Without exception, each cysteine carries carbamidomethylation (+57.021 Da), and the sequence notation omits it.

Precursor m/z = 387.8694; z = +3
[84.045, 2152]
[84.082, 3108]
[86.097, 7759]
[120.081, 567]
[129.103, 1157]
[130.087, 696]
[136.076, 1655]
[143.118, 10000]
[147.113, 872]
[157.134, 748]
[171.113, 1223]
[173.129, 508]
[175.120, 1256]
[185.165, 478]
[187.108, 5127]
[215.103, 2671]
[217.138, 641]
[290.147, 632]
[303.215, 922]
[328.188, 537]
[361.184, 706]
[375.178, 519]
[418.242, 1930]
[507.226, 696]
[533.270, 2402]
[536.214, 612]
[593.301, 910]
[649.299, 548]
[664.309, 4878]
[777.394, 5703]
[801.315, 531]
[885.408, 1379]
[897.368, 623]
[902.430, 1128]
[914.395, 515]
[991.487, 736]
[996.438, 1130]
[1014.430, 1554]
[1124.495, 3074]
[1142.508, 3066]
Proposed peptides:
- GIDVLMDDRK (confident, 99%)
PTMs: none | Elemental formula: C48H84N14O17S | Theoretical neutral mass: 1160.5860 Da | Precursor error: +0.4 ppm | Matched intensity: 66% | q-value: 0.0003 | From protein: Proline--tRNA ligase (proS, A0ABD0BY45) | Organism: Enterobacter cloacae | Precursor neutral mass: 1160.586 Da | Residues the ladder does not order: G1-I2, D3-V4
Annotated peaks: 147.113 -> y1, 303.215 -> y2, 418.242 -> y3, 533.270 -> y4, 664.309 -> y5, 777.394 -> y6, 991.487 -> y8, 171.113 -> b2, 129.103 -> y1-H2O, 130.087 -> y1-NH3, 143.118 -> a2, 187.108 -> int. DV-CO, 215.103 -> int. DV, 328.188 -> int. IDV, 84.082 -> imm. K-NH3, 86.097 -> imm. L/I

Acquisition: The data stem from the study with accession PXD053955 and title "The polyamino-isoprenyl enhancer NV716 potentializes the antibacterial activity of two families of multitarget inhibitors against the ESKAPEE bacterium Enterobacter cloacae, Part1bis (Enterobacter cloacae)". The sample was obtained from Enterobacter cloacae. Sample details: strain: ATCC 23355; material: cell lysate; extract: streptavidin enrichment of click-labelled proteins. Enzymatic digestion was performed using trypsin. Which instrument? Q Exactive Plus. Fragment peaks have been charge-reduced to 1+ wherever their charge could be determined.